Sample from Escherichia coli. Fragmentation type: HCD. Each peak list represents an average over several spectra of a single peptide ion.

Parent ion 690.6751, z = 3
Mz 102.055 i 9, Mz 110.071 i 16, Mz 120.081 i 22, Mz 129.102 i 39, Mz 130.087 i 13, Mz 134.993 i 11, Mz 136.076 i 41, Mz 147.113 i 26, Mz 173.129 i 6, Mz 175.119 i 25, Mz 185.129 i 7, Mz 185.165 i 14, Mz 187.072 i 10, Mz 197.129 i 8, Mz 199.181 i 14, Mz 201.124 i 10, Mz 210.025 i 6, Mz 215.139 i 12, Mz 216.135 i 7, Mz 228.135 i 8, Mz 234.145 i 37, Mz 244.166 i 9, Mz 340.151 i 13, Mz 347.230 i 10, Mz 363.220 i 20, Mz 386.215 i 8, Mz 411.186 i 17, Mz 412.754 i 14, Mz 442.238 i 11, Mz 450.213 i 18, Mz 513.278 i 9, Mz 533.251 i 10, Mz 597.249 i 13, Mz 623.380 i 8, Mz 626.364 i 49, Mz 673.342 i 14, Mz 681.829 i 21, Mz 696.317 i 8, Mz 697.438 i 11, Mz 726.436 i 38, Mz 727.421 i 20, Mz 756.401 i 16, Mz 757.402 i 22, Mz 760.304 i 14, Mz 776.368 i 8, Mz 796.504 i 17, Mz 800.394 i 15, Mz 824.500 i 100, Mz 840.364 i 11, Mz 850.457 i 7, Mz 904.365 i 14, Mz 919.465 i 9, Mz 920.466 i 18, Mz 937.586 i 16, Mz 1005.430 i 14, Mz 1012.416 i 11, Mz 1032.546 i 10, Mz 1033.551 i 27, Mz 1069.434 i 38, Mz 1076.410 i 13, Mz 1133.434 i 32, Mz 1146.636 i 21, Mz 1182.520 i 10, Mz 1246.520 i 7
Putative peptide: RGIDALVVIGGDGSYM(ox)GAM(ox)R [firm]
Explained intensity: 46% | Taxon: Escherichia coli
Matched peaks: b8+ (824.500), b6+ (626.364), imm. Y (136.076), y11-CH4SO+ (1069.434), y11+ (1133.434), y1+ (175.119), b7++ (363.220), y4+ (450.213), a8+ (796.504), b9+ (937.586), y6+ (760.304), b8++ (412.754), y8+ (904.365), y10+ (1076.410), y5+ (597.249), b4+ (442.238), y8-CH4SO+ (840.364), y10-CH4SO+ (1012.416), y5-CH4SO+ (533.251), y12-CH4SO+ (1182.520), b5+ (513.278), y4-CH4SO+ (386.215), internal-IGG (228.135), y6-CH4SO+ (696.317), y12+ (1246.520)